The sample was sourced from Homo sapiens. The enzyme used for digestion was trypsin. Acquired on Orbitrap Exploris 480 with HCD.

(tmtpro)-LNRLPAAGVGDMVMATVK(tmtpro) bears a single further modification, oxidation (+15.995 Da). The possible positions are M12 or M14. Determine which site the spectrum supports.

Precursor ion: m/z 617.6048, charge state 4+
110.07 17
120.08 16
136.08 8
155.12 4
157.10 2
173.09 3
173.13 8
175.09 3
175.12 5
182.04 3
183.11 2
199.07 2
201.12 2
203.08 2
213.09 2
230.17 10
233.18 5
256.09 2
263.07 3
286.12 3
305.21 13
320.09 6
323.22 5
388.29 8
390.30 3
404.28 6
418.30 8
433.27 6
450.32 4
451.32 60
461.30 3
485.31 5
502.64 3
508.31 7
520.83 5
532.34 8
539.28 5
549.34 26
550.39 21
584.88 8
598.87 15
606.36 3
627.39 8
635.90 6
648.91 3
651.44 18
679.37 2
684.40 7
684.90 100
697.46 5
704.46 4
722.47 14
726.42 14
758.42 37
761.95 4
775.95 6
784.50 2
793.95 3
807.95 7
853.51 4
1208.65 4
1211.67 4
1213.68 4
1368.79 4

b12++ at 758.42, b13++ at 807.95 and y5 at 853.51 can be matched with the modification on M12, but not with it on M14. M12 bears the modification, and the peptide is (tmtpro)-LNRLPAAGVGDM(ox)VMATVK(tmtpro).

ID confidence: confident, 99%
Ion assignments: int. GV = 157.10, int. AT = 173.09, int. TV-CO = 173.13, int. MA-CO = 175.09, int. TV-H2O = 183.11, int. TV = 201.12, int. MA = 203.08, int. DM(ox) = 263.07, cleaved tag = 305.21, int. GDM(ox) = 320.09, a1 = 390.30, b1 = 418.30, y1 = 451.32, b6++ = 485.31, b7++ = 520.83, b2 = 532.34, b8++ = 549.34, y2 = 550.39, b9++ = 598.87, b10++ = 627.39, y3 = 651.44, b11++ = 684.90, y4-H2O = 704.46, y4 = 722.47, b12++ = 758.42, b4-NH3 = 784.50, b13++ = 807.95, y5 = 853.51, b11 = 1368.79